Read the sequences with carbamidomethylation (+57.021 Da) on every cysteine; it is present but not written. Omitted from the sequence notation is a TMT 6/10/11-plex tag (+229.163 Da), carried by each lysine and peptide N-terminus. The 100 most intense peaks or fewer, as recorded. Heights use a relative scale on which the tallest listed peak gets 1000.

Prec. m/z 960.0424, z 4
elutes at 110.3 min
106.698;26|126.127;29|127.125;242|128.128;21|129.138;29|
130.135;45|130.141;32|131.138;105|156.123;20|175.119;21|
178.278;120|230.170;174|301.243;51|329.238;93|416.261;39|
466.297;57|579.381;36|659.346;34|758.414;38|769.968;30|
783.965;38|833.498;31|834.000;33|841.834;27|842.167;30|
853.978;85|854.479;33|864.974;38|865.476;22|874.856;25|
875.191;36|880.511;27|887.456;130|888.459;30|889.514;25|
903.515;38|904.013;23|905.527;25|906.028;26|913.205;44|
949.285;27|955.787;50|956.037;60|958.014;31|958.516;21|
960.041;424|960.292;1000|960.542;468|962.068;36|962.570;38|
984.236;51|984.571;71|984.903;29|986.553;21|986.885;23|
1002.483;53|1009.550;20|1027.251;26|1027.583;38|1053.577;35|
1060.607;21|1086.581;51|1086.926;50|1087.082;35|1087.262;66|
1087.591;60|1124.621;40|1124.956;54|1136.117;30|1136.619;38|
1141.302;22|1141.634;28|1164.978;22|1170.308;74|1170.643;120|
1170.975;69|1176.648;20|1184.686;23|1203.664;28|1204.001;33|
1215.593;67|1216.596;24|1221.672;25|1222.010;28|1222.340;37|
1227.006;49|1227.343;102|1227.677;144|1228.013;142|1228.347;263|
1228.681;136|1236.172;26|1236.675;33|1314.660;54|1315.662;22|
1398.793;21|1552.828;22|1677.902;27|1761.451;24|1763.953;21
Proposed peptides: {"VHLTAEEKSLVSGLWGKVNVDEVGGEALGR": "99%"}
Modified residues: only the fixed ones; Chemical formula: C162[13C]12H285N42[15N]3O51; Calculated mass: 3836.1405 Da; Share of listed intensity explained: 73%; Bond coverage: 19 of 29; Observed mass: 3836.140 Da
Peak annotations: tag reporter 126.127; tag reporter 127.125; tag reporter 128.128; tag reporter 129.138; tag reporter 130.135; tag reporter 130.141; tag reporter 131.138; y1 175.119; cleaved tag 230.170; a1 301.243; b1 329.238; y4 416.261; b2 466.297; b3 579.381; y7 659.346; y8 758.414; b10^2+ 783.965; b11^2+ 833.498; b11^2+ M+1 834.000; b17^3+ 841.834; b17^3+ M+1 842.167; y15^2+ 864.974; y15^2+ M+1 865.476; b18^3+ 874.856; b18^3+ M+1 875.191; b6 880.511; y9 887.456; y9 M+1 888.459; b13^2+ 905.527; b13^2+ M+1 906.028; parent-NH3^4+ 955.787; parent-NH3^4+ M+1 956.037; y16^2+ 958.014; y16^2+ M+1 958.516; parent^4+ 960.041; parent^4+ M+1 960.292; parent^4+ M+2 960.542; b14^2+ 962.068; b14^2+ M+1 962.570; b21^3+ 984.236; b21^3+ M+1 984.571; b21^3+ M+2 984.903; y24^3+ 986.553; y24^3+ M+1 986.885; y10 1002.483; b7 1009.550; b22^3+ 1027.251; b22^3+ M+1 1027.583; y19^2+ 1086.581; y19^2+ M+1 1087.082; y19^2+ M+2 1087.591; y28^3+ 1124.621; y28^3+ M+1 1124.956; y20^2+ 1136.117; y20^2+ M+1 1136.619; b26^3+ 1141.302; b26^3+ M+1 1141.634; y29^3+ 1170.308; y29^3+ M+1 1170.643; y29^3+ M+2 1170.975; y12 1215.593; y12 M+1 1216.596; y22^2+ 1236.172; y22^2+ M+1 1236.675; y13 1314.660; y13 M+1 1315.662

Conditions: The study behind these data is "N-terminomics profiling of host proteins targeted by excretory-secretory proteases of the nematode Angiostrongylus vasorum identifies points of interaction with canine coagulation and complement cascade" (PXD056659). The study covers Canis lupus familiaris and Angiostrongylus vasorum. Experimental condition: material: plasma (citrate); health: healthy; tmt channels: Angiostrongylus vasorum ESP-treated and PBS control, 5 dogs each; extract: post-polymer N-terminal peptides (TAILS). Digest: trypsin. Measured on Orbitrap Fusion Lumos (HCD).